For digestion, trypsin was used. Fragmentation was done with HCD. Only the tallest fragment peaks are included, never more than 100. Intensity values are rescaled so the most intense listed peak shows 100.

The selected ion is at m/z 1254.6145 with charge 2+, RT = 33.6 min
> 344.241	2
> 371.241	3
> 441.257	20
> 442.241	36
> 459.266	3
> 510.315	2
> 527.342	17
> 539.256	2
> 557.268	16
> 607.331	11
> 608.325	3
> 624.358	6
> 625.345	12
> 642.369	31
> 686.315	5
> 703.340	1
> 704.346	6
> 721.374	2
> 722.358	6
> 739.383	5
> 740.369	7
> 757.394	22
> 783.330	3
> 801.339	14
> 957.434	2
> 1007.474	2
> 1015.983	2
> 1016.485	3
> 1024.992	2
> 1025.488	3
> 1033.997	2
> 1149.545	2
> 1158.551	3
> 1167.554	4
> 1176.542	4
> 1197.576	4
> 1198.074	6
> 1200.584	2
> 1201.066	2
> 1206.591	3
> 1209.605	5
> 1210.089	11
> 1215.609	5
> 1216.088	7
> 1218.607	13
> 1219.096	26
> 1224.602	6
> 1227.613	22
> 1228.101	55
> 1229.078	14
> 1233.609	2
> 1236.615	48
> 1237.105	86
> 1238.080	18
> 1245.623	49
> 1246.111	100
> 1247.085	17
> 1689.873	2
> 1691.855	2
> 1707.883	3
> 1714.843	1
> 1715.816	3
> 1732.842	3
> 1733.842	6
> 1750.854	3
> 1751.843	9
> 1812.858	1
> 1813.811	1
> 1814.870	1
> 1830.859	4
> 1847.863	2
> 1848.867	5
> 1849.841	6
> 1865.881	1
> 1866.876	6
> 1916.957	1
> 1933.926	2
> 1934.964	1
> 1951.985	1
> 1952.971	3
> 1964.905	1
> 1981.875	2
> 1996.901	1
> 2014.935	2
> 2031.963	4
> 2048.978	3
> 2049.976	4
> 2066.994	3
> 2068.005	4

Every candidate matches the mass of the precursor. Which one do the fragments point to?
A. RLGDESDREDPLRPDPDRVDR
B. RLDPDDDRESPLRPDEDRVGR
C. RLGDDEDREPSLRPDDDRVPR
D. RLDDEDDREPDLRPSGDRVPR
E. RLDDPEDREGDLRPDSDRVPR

C

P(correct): 0.99
Peak identities: 1246.111 is precursor-NH3^2; 1245.623 is precursor-H2O^2; 442.241 is b4; 642.369 is y5; 757.394 is y6; 527.342 is y4; 557.268 is b5; 801.339 is b7; 625.345 is y5-NH3; 1751.843 is b15; 740.369 is y6-NH3; 1866.876 is b16; 1849.841 is b16-NH3; 1733.842 is b15-H2O; 624.358 is y5-H2O; 1848.867 is b16-H2O; 686.315 is b6; 739.383 is y6-H2O; 2049.976 is y17-NH3; 1176.542 is y20^2; 2068.005 is y17+i; 1167.554 is b20^2; 1158.551 is b20-H2O^2; 1025.488 is y17-NH3^2; 1707.883 is y14; 371.241 is y3; 2048.978 is y17-H2O; 2066.994 is y17; 783.330 is b7-H2O; 1689.873 is y14-H2O; 1033.997 is y17^2; 1024.992 is y17-H2O^2; 510.315 is y4-NH3; 1981.875 is b17; 539.256 is b5-H2O; 957.434 is b8; 1933.926 is y16-H2O; 1951.985 is y16; 1934.964 is y16-NH3